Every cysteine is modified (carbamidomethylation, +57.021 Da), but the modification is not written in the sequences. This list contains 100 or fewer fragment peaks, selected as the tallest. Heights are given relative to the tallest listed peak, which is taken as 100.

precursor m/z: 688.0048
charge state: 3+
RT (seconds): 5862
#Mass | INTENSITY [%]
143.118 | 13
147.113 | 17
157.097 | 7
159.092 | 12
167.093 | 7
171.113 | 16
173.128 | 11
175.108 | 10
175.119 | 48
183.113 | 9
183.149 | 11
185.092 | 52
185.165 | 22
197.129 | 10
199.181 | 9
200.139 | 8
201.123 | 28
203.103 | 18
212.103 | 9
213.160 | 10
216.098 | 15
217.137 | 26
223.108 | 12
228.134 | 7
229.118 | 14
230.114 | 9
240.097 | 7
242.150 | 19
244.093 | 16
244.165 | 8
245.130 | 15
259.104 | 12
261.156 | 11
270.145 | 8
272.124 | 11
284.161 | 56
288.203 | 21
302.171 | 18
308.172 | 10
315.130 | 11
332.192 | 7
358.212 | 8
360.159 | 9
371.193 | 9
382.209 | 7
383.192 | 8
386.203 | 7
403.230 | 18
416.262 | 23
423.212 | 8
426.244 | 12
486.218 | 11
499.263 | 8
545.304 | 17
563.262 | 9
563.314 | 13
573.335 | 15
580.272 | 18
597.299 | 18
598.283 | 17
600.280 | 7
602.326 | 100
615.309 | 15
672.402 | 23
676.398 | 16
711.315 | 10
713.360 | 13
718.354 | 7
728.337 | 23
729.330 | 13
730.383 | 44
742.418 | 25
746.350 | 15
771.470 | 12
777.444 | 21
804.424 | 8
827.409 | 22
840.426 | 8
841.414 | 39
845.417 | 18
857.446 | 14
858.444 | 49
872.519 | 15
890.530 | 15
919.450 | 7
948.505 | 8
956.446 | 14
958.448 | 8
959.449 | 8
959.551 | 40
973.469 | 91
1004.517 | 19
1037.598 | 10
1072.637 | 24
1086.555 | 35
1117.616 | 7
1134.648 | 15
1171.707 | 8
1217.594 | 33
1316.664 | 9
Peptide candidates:
1. QTGINTMVMLDQQGEQLR 99%
Mods: none; Molecular formula: C84H144N26O30S2; Calculated monoisotopic mass: 2060.9983 Da; Precursor mass error: -2.8 ppm; Cleavages seen: 13 of 17; Organism: Dicentrarchus labrax; Neutral mass: 2060.993 Da; Residues whose order the peaks leave open: Q1-T2, G3-T6
Matched peaks: 143.118 (internal GI-CO), 171.113 (internal GI), 175.119 (y1+), 200.139 (internal IN-CO), 201.123 (internal LD-CO), 212.103 (b2-H2O+), 216.098 (internal NT), 217.137 (internal ML-CO), 228.134 (internal IN), 229.118 (internal LD), 230.114 (b2+), 242.150 (internal QL), 244.093 (internal DQ), 245.130 (internal ML), 288.203 (y2+), 315.130 (internal QGE), 360.159 (internal MLD), 371.193 (internal EQL), 382.209 (b4-H2O+), 383.192 (b4-NH3+), 386.203 (internal TGIN), 416.262 (y3+), 545.304 (y4+), 597.299 (b6-H2O+), 598.283 (b6-NH3+), 602.326 (y5+), 615.309 (b6+), 713.360 (y6-NH3+), 718.354 (a7+), 728.337 (b7-H2O+), 729.330 (b7-NH3+), 730.383 (y6+), 746.350 (b7+), 827.409 (b8-H2O+), 840.426 (y7-H2O+), 841.414 (y7-NH3+), 845.417 (b8+), 858.444 (y7+), 956.446 (y8-NH3+), 958.448 (b9-H2O+), 959.449 (b9-H2O+ isotope), 973.469 (y8+), 1086.555 (y9+), 1217.594 (y10+), 1316.664 (y11+)
Probable co-eluting peptide: TTVLSTVVAVAANK (2+, m/z 687.40): 147.113 (y1+), 203.103 (b2+), 261.156 (y2+), 302.171 (b3+), 332.192 (y3+), 403.230 (y4+), 573.335 (y6+), 672.402 (y7+), 771.470 (y8+), 872.519 (y9+), 959.551 (y10+), 1072.637 (y11+), 1171.707 (y12+)

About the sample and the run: The sample was prepared from Dicentrarchus labrax. Digest: trypsin. Acquisition was done on Q Exactive.